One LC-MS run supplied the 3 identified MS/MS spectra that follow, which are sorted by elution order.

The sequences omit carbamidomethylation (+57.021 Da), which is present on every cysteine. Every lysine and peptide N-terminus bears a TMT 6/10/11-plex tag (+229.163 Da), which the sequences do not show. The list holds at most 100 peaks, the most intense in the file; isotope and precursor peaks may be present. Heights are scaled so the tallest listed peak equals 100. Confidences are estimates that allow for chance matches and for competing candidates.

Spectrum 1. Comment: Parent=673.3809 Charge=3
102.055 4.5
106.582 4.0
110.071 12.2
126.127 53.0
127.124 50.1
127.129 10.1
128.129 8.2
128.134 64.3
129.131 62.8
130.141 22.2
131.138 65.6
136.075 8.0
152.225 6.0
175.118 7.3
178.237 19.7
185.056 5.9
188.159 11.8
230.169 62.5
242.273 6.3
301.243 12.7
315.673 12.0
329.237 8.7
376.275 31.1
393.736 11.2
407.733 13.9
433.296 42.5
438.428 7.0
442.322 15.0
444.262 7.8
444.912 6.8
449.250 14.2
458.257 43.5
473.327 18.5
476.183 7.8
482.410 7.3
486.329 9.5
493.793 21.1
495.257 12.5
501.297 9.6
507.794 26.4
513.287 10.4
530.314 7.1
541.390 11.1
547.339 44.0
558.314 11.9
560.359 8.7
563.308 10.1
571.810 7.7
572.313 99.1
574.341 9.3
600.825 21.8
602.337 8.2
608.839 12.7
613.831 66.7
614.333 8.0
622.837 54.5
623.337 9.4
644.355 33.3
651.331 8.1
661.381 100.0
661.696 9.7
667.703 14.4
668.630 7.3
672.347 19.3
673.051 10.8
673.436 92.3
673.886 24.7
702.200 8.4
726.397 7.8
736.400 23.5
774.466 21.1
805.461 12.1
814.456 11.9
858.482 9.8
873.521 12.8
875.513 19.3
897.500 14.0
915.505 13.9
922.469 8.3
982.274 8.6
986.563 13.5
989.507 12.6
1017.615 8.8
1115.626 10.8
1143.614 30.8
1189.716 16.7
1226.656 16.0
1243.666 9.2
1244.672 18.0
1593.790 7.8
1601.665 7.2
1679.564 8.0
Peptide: RDEIATVETINNGK
ID confidence: almost certain
Theoretical neutral mass: 2017.1210 Da; Backbone bonds with an ion: 11 of 13; Source protein: Aldehyde dehydrogenase domain-containing protein (ALDH9A1, A0ABI7W1L9); Residues: 112-125
Explained peaks: 661.381 [y4], 572.313 [b8^2+], 613.831 [b9-18^2+], 131.138 [reporter ion], 128.134 [reporter ion], 129.131 [reporter ion], 230.169 [intact tag], 622.837 [b9^2+], 126.127 [reporter ion], 127.124 [reporter ion], 547.339 [y3], 458.257 [b6^2+], 433.296 [y2], 644.355 [y4-17], 376.275 [y1], 1143.614 [b8], 507.794 [b7^2+], 736.400 [b11^2+], 130.141 [reporter ion], 774.466 [y5], 875.513 [y6], 1244.672 [b9], 1226.656 [b9-18], 667.703 [prec-17^3+], 449.250 [b6-18^2+], 897.500 [b6-18], 407.733 [b5^2+], 915.505 [b6], 315.673 [b3^2+], 814.456 [b5], 1115.626 [a8], 563.308 [b8-18^2+], 127.129 [reporter ion], 858.482 [y6-17], 501.297 [b2], 623.337 [b9^2+ isotope], 128.129 [reporter ion], 614.333 [b9-18^2+ isotope], 726.397 [b4-17], 530.314 [y3-17], 102.055 [immonium E]

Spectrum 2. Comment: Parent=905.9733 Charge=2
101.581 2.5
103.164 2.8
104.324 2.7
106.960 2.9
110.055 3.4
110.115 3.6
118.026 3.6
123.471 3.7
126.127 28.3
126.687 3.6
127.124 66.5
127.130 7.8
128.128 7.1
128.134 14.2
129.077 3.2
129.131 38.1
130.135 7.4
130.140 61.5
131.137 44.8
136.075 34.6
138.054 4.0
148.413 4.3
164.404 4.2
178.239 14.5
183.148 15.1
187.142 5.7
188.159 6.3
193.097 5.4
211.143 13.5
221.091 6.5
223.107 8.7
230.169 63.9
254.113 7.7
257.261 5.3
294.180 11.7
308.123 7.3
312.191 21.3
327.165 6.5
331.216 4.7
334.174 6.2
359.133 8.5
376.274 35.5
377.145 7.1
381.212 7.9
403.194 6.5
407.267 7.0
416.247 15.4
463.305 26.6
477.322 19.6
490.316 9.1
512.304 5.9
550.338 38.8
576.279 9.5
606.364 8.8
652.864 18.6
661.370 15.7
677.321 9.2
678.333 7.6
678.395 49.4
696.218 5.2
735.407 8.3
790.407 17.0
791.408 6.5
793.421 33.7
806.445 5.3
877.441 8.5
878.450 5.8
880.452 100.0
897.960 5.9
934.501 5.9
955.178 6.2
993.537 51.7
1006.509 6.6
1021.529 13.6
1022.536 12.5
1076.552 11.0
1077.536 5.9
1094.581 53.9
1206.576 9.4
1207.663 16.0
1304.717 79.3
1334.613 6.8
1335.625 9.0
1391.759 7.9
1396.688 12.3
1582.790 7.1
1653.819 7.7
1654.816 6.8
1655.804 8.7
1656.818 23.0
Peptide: WCTISQAEETK
ID confidence: almost certain
Theoretical neutral mass: 1809.9337 Da; Backbone bonds with an ion: 10 of 10; Source protein: Lactotransferrin (LTF, A0ABI7ZHK1); Residues: 27-37
Explained peaks: 127.124 [reporter ion], 230.169 [intact tag], 130.140 [reporter ion], 131.137 [reporter ion], 129.131 [reporter ion], 376.274 [y1], 126.127 [reporter ion], 477.322 [y2], 790.407 [b4], 416.247 [b1], 128.134 [reporter ion], 1021.529 [y7], 1022.536 [y7 isotope], 576.279 [b2], 677.321 [b3], 1335.625 [b9 isotope], 606.364 [y3], 877.441 [b5], 735.407 [y4], 127.130 [reporter ion], 130.135 [reporter ion], 128.128 [reporter ion], 1334.613 [b9], 791.408 [b4 isotope], 934.501 [y6], 878.450 [b5 isotope], 806.445 [y5]

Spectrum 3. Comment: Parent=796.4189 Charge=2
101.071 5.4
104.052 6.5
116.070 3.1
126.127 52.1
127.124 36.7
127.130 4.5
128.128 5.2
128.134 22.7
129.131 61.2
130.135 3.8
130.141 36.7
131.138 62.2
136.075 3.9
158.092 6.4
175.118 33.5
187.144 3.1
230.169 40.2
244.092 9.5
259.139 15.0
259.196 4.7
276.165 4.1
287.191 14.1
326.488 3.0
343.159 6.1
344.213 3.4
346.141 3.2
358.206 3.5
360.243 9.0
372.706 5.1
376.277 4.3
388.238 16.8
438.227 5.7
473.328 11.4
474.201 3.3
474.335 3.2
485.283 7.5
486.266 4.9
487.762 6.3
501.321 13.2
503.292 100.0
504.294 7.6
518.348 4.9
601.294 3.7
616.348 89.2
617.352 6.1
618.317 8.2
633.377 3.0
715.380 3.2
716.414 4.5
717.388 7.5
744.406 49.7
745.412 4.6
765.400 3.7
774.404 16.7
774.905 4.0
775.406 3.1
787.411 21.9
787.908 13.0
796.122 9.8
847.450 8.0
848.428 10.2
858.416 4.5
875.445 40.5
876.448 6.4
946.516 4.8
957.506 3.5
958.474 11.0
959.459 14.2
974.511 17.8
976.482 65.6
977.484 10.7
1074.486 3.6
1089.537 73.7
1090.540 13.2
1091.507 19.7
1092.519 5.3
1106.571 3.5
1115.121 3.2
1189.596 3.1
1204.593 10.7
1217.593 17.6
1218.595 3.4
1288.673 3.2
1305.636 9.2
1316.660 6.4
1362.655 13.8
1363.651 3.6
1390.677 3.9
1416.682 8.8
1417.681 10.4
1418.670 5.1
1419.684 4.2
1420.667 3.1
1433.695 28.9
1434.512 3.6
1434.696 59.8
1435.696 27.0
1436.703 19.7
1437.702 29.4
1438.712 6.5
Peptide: GTLDQMVDQVTR
ID confidence: almost certain
Theoretical neutral mass: 1590.8238 Da; Backbone bonds with an ion: 11 of 11; Source protein: BD-FAE-like domain-containing protein (AFMID, A0ABI7ZWC9); Residues: 131-142
Explained peaks: 503.292 [y4], 616.348 [b4], 1089.537 [b8], 976.482 [y8], 131.138 [reporter ion], 129.131 [reporter ion], 126.127 [reporter ion], 744.406 [b5], 875.445 [b6], 230.169 [intact tag], 127.124 [reporter ion], 130.141 [reporter ion], 175.118 [y1], 128.134 [reporter ion], 787.411 [prec-18^2+], 1091.507 [y9], 974.511 [b7], 1217.593 [b9], 388.238 [b2], 259.139 [y2-17], 959.459 [y8-17], 287.191 [b1], 1090.540 [b8 isotope], 501.321 [b3], 787.908 [prec-18^2+ isotope], 473.328 [a3], 958.474 [y8-18], 977.484 [y8 isotope], 1204.593 [y10], 848.428 [y7], 244.092 [int DQ], 1305.636 [y11], 360.243 [a2], 618.317 [y5], 847.450 [a6], 504.294 [y4 isotope], 485.283 [y4-18], 717.388 [y6], 104.052 [immonium M], 876.448 [b6 isotope], 158.092 [y1-17], 1316.660 [b10], 343.159 [int VDQ], 617.352 [b4 isotope], 101.071 [immonium Q], 1092.519 [y9 isotope], 128.128 [reporter ion], 486.266 [y4-17], 946.516 [a7], 259.196 [a1], 745.412 [b5 isotope], 716.414 [a5], 858.416 [b6-17], 127.130 [reporter ion], 276.165 [y2], 130.135 [reporter ion], 601.294 [y5-17], 1074.486 [y9-17], 358.206 [y3-17], 1218.595 [b9 isotope], 474.201 [int DQMV], 346.141 [int MVD], 1288.673 [a10], 474.335 [a3 isotope], 1189.596 [a9]

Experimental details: The origin of the sample is Felis catus. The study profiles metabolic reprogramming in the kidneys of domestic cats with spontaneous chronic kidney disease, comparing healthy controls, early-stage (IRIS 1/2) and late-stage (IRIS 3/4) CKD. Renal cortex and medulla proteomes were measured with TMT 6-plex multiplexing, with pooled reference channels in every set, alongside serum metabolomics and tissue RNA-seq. Protein cleavage by trypsin. These spectra were measured on Orbitrap Fusion Lumos.